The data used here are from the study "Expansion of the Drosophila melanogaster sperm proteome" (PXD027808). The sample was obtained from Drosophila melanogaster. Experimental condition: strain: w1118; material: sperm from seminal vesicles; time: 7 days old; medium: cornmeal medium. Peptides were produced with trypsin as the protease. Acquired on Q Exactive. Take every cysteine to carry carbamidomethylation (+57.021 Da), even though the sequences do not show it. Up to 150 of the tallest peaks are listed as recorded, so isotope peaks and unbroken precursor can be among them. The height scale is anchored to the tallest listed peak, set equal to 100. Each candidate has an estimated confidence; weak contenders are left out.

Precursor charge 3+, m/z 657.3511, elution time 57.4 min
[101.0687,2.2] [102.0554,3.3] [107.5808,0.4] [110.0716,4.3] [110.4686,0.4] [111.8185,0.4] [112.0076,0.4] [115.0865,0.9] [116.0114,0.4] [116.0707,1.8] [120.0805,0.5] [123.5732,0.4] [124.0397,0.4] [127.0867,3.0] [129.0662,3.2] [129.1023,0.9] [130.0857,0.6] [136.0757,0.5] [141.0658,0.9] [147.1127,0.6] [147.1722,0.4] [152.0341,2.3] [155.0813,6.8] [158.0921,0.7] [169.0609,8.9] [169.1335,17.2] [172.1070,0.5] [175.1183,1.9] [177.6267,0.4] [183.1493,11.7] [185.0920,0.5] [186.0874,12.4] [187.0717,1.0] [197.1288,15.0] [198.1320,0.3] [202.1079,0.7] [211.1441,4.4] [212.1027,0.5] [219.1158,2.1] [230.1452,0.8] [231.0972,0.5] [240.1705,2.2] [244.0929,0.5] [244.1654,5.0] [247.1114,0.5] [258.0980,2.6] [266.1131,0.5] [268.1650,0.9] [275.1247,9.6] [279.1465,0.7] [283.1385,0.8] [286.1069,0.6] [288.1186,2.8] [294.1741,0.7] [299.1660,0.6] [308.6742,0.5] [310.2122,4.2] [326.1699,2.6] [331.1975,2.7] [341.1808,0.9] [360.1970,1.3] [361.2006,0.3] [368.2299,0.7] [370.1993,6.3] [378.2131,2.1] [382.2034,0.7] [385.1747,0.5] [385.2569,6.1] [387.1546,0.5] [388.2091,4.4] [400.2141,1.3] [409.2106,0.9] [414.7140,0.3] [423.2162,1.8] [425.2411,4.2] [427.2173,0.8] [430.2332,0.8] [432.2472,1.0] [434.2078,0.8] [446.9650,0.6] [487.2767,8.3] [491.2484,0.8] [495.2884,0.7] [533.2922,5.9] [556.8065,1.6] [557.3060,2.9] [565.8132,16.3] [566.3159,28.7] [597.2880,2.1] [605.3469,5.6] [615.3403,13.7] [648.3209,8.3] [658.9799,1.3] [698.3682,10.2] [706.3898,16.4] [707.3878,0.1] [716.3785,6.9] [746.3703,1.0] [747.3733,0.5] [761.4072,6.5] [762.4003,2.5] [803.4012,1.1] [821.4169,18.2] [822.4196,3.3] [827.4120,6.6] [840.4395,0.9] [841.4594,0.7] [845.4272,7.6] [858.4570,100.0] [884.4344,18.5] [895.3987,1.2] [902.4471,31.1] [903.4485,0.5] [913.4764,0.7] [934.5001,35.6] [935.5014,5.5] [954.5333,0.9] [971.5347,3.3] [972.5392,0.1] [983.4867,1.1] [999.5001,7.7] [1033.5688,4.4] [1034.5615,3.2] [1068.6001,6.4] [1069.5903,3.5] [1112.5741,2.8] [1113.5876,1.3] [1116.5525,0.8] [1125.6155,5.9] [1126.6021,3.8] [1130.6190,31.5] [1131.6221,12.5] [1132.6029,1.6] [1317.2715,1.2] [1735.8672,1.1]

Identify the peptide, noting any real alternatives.
HHLVQTEGPLPLDTTSPK
Conf.: 0.99

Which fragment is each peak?
immonium E	102.0554
immonium H	110.0716
internal-GP-CO	127.0867
y1-H2O	129.1023
y1-NH3	130.0857
y1	147.1127
internal-GP	155.0813
internal-EG-H2O	169.0609
internal-PL-CO	183.1493
internal-SP	185.0920
internal-EG	187.0717
internal-PL	211.1441
internal-TE	231.0972
y2	244.1654
internal-GPL	268.1650
b2	275.1247
internal-TEG	288.1186
b5-H2O++	299.1660
internal-PLD	326.1699
y3	331.1975
b3-H2O	370.1993
internal-TEGP	385.1747
b3	388.2091
b7++	423.2162
internal-PLDT	427.2173
y4	432.2472
b4	487.2767
b9-H2O++	491.2484
y5	533.2922
b5	615.3403
y6	648.3209
b6-H2O	698.3682
b6	716.3785
y7	761.4072
b7-H2O	827.4120
y8-H2O	840.4395
b7	845.4272
y8	858.4570
b8-H2O	884.4344
b8	902.4471
b8 M+1	903.4485
y9	971.5347
y9 M+1	972.5392
b9	999.5001
y10	1068.6001
b10	1112.5741
y11	1125.6155

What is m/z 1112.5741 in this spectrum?
That peak, m/z 1112.5741, is b10: the first 10 residues (HHLVQTEGPL), charge 1+.

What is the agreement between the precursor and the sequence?
The deviation from the calculated m/z of 657.3496 is +2.3 ppm.

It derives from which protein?
ABC transporter domain-containing protein (Dmel\CG1801, Q9VRG5), residues 1632 to 1649; it is shared, with other genes numbering 1.